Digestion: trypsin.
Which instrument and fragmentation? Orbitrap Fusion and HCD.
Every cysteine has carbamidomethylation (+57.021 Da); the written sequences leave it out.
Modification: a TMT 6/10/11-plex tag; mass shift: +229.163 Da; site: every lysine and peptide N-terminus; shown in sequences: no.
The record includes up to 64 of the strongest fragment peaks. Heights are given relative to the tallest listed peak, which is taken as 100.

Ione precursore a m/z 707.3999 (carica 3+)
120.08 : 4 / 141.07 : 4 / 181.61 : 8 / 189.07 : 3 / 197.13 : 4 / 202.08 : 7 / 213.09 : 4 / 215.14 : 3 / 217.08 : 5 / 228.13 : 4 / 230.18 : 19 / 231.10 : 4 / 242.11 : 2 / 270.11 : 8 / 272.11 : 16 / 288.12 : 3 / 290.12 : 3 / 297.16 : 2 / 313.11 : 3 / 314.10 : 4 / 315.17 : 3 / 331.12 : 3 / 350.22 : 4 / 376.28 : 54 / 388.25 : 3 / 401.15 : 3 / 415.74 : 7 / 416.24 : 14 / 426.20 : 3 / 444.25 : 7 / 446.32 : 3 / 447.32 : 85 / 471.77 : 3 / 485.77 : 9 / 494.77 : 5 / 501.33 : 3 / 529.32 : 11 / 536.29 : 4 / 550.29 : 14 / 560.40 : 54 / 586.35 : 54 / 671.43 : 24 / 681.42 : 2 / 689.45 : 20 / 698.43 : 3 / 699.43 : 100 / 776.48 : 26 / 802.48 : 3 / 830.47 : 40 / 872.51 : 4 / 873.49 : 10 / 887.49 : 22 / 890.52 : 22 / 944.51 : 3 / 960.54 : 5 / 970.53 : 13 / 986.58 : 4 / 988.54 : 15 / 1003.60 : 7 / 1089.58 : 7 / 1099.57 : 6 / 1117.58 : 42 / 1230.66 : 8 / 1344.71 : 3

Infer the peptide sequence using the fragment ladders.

Precursor neutral mass is 2119.178 Da (m/z 707.3999, charge state 3+).

y ladder from the C-terminus, baseline water + proton = 19.018:
y1 376.28: +357.26 = K(+229.16)
y2 447.32: +71.04 = A
y3 560.40: +113.08 = L/I
y4 689.45: +129.05 = E
y5 776.48: +87.03 = S
y6 890.52: +114.04 = N
y7 1003.60: +113.08 = L/I
Subtracting the last y ion from MH+: 1116.59 = an unresolved gap

The b-ion series, read from the N-terminus, with a start of 1.007 (one proton):
b(n) 416.24: +415.23 = a gap that may be W, or A + D, or E + G, after taking off the terminal +229.16 (this step gives no order)
b(n) 529.32: +113.08 = L/I
b(n) 586.35: +57.03 = G
b(n) 699.43: +113.08 = L/I
b(n) 830.47: +131.04 = M
b(n) 887.49: +57.02 = G
b(n) 988.54: +101.05 = T
b(n) 1117.58: +129.04 = E
b(n) 1230.66: +113.08 = L/I
b(n) 1344.71: +114.05 = N

Reading, N- to C-terminus: <415.23>LGLMGTELNSELAK (unresolved stretches are given as masses). Read L as L or I.

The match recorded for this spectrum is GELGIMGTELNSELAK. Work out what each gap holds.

Gap 415.23 -> [TMT6plex]-GE (415.227)
Its calculated mass is 2119.160 Da, and the precursor gives 2119.178.

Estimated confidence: confident, 99%
Fragment matches: 189.07 is MG internal, 202.08 is NS internal, 213.09 is TE-H2O internal, 217.08 is SE internal, 228.13 is LN internal, 231.10 is TE internal, 270.11 is GTE-H2O internal, 272.11 is MGT-H2O internal, 288.12 is GTE internal, 290.12 is MGT internal, 297.16 is LNS-H2O internal, 313.11 is NSE-H2O internal, 315.17 is LNS internal, 331.12 is NSE internal, 376.28 is y1, 388.25 is a2, 416.24 is b2, 447.32 is y2, 501.33 is a3, 529.32 is b3, 560.40 is y3, 586.35 is b4, 671.43 is y4-H2O, 681.42 is b5-H2O, 689.45 is y4, 699.43 is b5, 776.48 is y5, 802.48 is a6, 830.47 is b6, 872.51 is y6-H2O, 873.49 is y6-NH3, 887.49 is b7, 890.52 is y6, 960.54 is a8, 970.53 is b8-H2O, 986.58 is y7-NH3, 988.54 is b8, 1003.60 is y7, 1089.58 is a9, 1099.57 is b9-H2O, 1117.58 is b9, 1230.66 is b10, 1344.71 is b11